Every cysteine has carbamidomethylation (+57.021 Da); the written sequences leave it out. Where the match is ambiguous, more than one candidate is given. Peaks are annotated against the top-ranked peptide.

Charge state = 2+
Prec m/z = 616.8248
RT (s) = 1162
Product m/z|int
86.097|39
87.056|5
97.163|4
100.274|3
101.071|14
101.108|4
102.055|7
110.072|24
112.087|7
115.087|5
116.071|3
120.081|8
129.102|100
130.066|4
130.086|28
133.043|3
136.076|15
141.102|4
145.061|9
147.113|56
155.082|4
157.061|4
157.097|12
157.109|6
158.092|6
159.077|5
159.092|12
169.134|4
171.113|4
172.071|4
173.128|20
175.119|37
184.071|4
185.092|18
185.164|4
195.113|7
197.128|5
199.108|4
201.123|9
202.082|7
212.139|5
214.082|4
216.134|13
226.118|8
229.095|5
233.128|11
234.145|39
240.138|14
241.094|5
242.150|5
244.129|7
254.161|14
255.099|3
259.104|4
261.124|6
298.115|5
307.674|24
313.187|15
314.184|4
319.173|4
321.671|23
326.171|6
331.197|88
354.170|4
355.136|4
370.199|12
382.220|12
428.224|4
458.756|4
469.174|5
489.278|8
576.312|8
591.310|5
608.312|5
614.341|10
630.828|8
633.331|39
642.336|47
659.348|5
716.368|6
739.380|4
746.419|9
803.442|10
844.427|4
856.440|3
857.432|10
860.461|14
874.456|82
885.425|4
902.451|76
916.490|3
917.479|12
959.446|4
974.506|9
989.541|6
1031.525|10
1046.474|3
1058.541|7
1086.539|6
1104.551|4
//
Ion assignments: 147.113 (y1 +K) | 234.145 (y2 +S) | 331.197 (y3 +P) | 591.310 (y5 +PY) | 254.161 (b2 +RP) | 382.220 (b3 +Q) | 642.336 (b5 +PY) | 321.671 (b5(2+)) | 370.199 (b6(2+) +P) | 902.451 (b7 +Y) | 1086.539 (b9 +PS) | 129.102 (y1-H2O) | 130.086 (y1-NH3) | 216.134 (y2-H2O) | 313.187 (y3-H2O) | 885.425 (b7-NH3) | 614.341 (a5) | 874.456 (a7) | 1058.541 (a9) | 608.312 (precursor-NH3(2+)) | 101.071 (immonium Q) | 101.108 (immonium K) | 112.087 (immonium R-NH3) | 136.076 (immonium Y)
Suggested sequence: RPQPYPYPSK
ID confidence: firm
PTMs: none
Molecular formula: C58H85N15O15
Error: +0.1 ppm

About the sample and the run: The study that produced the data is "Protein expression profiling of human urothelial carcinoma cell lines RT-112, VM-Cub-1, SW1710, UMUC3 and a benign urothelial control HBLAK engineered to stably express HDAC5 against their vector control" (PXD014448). The sample was taken from Homo sapiens. Conditions of this sample: strain: RT-112; material: cultured cells; genotype: empty vector control; health: urothelial carcinoma; medium: DMEM GlutaMAX with 10% fetal calf serum. Digested with trypsin. Spectra were acquired by HCD fragmentation; the instrument was Q Exactive.